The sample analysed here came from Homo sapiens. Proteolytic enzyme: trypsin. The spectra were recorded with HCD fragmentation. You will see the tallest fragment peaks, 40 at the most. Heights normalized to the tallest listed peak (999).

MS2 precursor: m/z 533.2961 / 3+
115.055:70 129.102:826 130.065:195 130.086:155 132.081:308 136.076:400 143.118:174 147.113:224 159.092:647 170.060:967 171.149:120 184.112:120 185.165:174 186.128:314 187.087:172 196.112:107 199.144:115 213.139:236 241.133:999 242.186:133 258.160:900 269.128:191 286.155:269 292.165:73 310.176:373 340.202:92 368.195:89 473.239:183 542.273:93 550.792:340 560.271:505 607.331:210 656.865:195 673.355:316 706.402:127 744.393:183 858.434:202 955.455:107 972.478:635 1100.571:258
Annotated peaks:
147.113 y1+ +K
310.176 y2+ +Y
473.239 y3+ +Y
560.271 y4+ +S
673.355 y5+ +L
744.393 y6+ +A
858.434 y7+ +N
972.478 y8+ +N
1100.571 y9+ +K
550.792 y9++
607.331 y10++ +L
656.865 y11++ +V
706.402 y12++ +V
286.155 b2+ +WV
129.102 y1-H2O+
130.086 y1-NH3+
292.165 y2-H2O+
955.455 y8-NH3+
542.273 y9-NH3++
258.160 a2+
171.149 int VV-CO
199.144 int VV
242.186 int LK
136.076 immonium Y
159.092 immonium W
Possible sequences: {"WVVLKNNALSYYK": "99%"}
Mods: none
Elemental formula: C77H116N18O19
Calculated mass: 1596.8664 Da
Share of listed intensity explained: 64%
Bonds covered: 12 of 12
Protein match: Ceramide transfer protein (CERT1, Q9Y5P4)
Location: 44-56
Organism: Homo sapiens
Order not shown by the fragments: none